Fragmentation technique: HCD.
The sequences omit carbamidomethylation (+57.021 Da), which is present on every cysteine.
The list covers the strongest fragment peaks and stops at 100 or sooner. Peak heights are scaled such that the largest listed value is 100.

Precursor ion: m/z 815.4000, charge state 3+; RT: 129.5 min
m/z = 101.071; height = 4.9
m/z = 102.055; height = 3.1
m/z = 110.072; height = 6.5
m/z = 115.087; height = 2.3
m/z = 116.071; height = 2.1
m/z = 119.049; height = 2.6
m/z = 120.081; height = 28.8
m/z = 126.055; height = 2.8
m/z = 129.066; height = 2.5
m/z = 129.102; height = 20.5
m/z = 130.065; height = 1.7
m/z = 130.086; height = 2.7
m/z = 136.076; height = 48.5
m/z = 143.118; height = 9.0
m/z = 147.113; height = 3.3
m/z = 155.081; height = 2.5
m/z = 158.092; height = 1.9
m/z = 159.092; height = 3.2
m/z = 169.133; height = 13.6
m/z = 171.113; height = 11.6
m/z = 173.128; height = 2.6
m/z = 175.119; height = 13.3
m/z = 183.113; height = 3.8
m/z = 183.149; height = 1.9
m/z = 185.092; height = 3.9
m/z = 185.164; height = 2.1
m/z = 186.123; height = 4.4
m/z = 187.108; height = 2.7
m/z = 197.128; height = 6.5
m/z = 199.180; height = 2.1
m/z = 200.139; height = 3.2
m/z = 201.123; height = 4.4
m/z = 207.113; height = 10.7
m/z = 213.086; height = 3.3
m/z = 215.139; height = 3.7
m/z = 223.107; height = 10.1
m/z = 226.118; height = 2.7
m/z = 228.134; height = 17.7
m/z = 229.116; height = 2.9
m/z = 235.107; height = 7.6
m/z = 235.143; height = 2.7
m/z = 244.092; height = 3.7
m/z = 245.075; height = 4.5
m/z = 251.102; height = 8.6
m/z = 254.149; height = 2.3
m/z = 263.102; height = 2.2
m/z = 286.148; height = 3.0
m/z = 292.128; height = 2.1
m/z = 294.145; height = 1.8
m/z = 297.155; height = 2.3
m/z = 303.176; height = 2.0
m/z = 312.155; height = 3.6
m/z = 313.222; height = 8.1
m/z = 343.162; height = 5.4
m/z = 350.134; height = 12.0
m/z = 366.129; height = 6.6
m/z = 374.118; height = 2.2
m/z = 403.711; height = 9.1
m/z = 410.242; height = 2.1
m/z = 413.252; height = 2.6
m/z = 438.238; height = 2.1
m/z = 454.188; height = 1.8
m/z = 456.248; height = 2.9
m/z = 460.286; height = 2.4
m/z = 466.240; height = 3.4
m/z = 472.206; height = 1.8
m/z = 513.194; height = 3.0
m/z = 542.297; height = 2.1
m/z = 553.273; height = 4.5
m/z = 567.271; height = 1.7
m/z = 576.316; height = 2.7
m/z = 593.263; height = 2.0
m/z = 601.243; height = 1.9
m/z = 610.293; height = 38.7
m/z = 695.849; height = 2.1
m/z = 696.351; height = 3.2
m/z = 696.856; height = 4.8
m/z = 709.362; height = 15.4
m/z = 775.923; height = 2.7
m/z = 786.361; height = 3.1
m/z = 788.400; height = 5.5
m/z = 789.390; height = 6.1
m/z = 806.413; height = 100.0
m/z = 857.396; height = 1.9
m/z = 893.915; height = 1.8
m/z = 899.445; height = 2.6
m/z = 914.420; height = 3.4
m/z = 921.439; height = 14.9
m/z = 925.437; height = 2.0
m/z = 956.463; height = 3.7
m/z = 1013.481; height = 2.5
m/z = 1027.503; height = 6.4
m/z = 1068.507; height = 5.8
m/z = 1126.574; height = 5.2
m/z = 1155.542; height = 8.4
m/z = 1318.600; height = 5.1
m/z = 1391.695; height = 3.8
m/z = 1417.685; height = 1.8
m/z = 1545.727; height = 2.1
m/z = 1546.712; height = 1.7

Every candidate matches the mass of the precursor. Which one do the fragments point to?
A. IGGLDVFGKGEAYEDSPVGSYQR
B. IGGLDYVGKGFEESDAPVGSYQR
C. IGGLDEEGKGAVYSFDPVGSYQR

Choice C (IGGLDEEGKGAVYSFDPVGSYQR).

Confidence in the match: secure
Fragment ions: 175.119 [y1+], 303.176 [y2+], 466.240 [y3+], 553.273 [y4+], 610.293 [y5+], 709.362 [y6+], 806.413 [y7+], 403.711 [y7++], 921.439 [y8+], 1068.507 [y9+], 1155.542 [y10+], 1318.600 [y11+], 1417.685 [y12+], 1545.727 [y14+], 171.113 [b2+], 228.134 [b3+], 456.248 [b5+], 899.445 [b9+], 956.463 [b10+], 1027.503 [b11+], 1126.574 [b12+], 158.092 [y1-NH3+], 286.148 [y2-NH3+], 593.263 [y5-NH3+], 788.400 [y7-H2O+], 789.390 [y7-NH3+], 438.238 [b5-H2O+], 567.271 [b6-H2O+], 143.118 [a2+], 200.139 [a3+], 129.066 [internal-GA], 169.133 [internal-PV-CO], 185.092 [internal-DP-CO], 186.123 [internal-GK], 197.128 [internal-PV], 201.123 [internal-LD-CO], 207.113 [internal-SF-CO], 213.086 [internal-DP], 223.107 [internal-YS-CO], 229.116 [internal-LD], 235.107 [internal-SF], 245.075 [internal-DE], 251.102 [internal-YS], 254.149 [internal-PVG], 263.102 [internal-FD], 292.128 [internal-YQ], 312.155 [internal-DPV], 343.162 [internal-GGLD], 350.134 [internal-SFD], 374.118 [internal-DEE], 513.194 [internal-YSFD], 101.071 [imm(Q)], 102.055 [imm(E)], 120.081 [imm(F)], 136.076 [imm(Y)]